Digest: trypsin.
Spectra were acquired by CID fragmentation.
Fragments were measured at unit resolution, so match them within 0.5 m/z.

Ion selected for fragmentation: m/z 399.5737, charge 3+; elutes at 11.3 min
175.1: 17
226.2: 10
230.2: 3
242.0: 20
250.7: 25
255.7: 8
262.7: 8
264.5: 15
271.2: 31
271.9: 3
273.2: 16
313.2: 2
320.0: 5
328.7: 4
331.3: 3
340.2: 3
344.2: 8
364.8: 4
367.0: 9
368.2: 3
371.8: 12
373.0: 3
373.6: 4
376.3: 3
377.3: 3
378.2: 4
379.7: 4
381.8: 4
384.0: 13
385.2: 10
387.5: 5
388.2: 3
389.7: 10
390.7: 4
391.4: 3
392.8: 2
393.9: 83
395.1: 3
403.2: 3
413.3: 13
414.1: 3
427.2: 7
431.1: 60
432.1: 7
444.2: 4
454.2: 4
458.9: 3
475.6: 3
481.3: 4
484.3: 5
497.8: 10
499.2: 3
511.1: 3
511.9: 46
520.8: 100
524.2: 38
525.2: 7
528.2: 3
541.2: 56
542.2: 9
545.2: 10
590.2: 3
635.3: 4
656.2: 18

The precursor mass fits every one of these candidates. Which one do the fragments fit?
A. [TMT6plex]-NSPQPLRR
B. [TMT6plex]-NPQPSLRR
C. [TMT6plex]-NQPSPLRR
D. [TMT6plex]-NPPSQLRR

Result: A, [TMT6plex]-NSPQPLRR. Matched b and y ions by option: 12 for A, 7 for B, 9 for C and 7 for D.

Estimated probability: 0.99
Marked peaks:
- y1+, 175.1
- y4++, 271.2
- y2+, 331.3
- b1+, 344.2
- y6++, 384.0
- precursor-H2O+++, 393.9
- a2+, 403.2
- b2-H2O+, 413.3
- b2+, 431.1
- b2+ isotope, 432.1
- y3+, 444.2
- b7++, 511.9
- b3+, 528.2
- y4+, 541.2
- y4+ isotope, 542.2
- b4+, 656.2